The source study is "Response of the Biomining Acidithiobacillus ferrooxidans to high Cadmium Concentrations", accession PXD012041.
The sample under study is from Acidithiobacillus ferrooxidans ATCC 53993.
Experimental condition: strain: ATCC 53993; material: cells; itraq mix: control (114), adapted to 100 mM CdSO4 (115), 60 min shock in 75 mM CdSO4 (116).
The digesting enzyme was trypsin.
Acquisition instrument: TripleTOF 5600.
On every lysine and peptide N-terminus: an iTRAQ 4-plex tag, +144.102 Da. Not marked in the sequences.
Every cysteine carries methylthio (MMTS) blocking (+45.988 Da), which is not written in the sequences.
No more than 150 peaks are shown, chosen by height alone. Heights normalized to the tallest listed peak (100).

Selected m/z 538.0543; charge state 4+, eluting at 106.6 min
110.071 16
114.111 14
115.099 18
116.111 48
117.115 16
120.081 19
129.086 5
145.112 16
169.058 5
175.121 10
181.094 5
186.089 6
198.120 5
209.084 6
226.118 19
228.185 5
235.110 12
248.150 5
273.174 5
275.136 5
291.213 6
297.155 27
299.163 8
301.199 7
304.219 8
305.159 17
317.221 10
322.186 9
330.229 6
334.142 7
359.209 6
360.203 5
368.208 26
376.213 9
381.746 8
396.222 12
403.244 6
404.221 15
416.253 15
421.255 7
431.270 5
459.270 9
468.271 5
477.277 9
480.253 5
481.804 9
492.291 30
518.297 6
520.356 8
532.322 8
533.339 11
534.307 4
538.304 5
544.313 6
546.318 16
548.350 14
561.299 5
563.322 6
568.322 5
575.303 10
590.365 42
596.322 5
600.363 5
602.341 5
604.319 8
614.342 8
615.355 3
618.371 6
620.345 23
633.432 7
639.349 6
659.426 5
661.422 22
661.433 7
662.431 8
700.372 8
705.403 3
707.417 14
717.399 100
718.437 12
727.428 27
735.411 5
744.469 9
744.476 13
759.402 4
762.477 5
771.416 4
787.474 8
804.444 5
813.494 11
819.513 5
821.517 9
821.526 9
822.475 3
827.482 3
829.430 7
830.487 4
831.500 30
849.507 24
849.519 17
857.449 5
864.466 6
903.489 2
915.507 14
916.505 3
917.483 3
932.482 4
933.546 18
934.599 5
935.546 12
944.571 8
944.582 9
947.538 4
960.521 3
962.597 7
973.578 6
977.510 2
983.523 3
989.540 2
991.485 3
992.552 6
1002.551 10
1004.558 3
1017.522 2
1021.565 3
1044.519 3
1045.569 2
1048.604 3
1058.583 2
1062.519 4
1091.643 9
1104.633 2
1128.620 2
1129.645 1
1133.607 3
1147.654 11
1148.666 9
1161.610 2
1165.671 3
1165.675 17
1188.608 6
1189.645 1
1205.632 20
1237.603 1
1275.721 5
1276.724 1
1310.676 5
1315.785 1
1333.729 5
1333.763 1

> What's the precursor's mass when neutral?
The expression (m/z − 1.00728) × 4 evaluates to 2148.188 Da.

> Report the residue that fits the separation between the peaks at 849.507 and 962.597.
The observed gap, 113.090, agrees with the residue mass of leucine or isoleucine (L/I), 113.084.

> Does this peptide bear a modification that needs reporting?
No, nothing to report.

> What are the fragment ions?
| m/z | ion |
|---|---|
| 717.40 | y(6) |
| 116.11 | reporter |
| 831.50 | b(5)-H2O |
| 492.29 | y(4) |
| 297.16 | PQA internal |
| 849.51 | b(5) |
| 620.35 | y(5) |
| 120.08 | immonium F |
| 305.16 | y(2)-NH3 |
| 546.32 | b(7)^2+ |
| 117.12 | reporter |
| 416.25 | b(5)-H2O^2+ |
| 548.35 | b(2) |
| 114.11 | reporter |
| 396.22 | VPQA internal |
| 175.12 | y(1) |
| 322.19 | y(2) |
| 744.47 | b(4)-H2O |
| 481.80 | b(6)^2+ |
| 944.58 | b(6)-H2O |
| 821.52 | a(5) |
| 1091.64 | b(7) |
| 520.36 | a(2) |
| 700.37 | y(6)-NH3 |
| 381.75 | b(4)^2+ |
| 962.60 | b(6) |
| 421.26 | y(3) |
| 661.43 | b(3) |
| 633.43 | a(3) |
| 359.21 | y(6)^2+ |
| 403.24 | y(3)-H2O |
| 934.60 | a(6) |
| 1333.73 | b(10) |
| 762.48 | b(4) |
| 1058.58 | y(10) |

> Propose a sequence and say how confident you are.
MKLTSIEGQGVPQAVFR [high, 99%]

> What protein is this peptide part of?
Glutathione peroxidase (DN052_06380, A0A2W1KJH8), residues 1 to 17.